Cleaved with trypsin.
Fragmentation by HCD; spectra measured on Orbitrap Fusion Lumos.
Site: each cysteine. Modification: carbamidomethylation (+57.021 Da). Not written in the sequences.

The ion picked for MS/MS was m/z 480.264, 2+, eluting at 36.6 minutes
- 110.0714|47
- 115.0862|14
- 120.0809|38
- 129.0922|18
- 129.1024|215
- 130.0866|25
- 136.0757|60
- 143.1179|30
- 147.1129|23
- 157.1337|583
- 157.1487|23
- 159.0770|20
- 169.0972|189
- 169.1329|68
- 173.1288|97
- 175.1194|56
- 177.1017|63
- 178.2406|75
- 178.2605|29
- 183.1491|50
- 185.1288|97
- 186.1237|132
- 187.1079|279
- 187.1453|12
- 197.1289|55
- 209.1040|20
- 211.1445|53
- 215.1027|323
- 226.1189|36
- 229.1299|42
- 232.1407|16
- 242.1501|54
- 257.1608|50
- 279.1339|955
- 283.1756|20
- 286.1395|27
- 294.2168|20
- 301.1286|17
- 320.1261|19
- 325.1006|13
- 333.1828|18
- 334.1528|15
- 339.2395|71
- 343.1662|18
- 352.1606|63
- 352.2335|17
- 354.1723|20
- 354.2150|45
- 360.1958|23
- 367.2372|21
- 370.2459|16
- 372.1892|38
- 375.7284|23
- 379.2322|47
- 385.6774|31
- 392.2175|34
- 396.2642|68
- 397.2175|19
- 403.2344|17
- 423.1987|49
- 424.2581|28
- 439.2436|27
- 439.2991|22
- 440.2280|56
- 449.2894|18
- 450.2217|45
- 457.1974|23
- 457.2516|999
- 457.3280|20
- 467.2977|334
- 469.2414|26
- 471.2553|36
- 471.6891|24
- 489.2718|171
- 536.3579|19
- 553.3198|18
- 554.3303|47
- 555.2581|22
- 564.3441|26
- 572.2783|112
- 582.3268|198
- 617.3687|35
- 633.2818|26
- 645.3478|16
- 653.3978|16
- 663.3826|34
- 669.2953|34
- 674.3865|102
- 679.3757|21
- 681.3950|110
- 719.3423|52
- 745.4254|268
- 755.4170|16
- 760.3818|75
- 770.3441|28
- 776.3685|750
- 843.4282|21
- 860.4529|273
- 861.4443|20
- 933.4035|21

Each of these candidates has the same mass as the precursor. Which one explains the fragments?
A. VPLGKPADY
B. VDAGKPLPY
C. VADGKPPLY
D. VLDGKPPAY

B fits best.

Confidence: 0.99
Assignments:
136.08,immonium Y
187.11,a2
215.10,b2
257.16,int. AGK
279.13,y2
283.18,int. GKP
286.14,b3
339.24,int. KPL
343.17,b4
354.22,int. AGKP
372.19,int. DAGK
392.22,y3
396.26,int. GKPL
471.26,b5
489.27,y4
617.37,y5
653.40,a7
663.38,b7-H2O
674.39,y6
681.40,b7
745.43,y7
843.43,y8-NH3
860.45,y8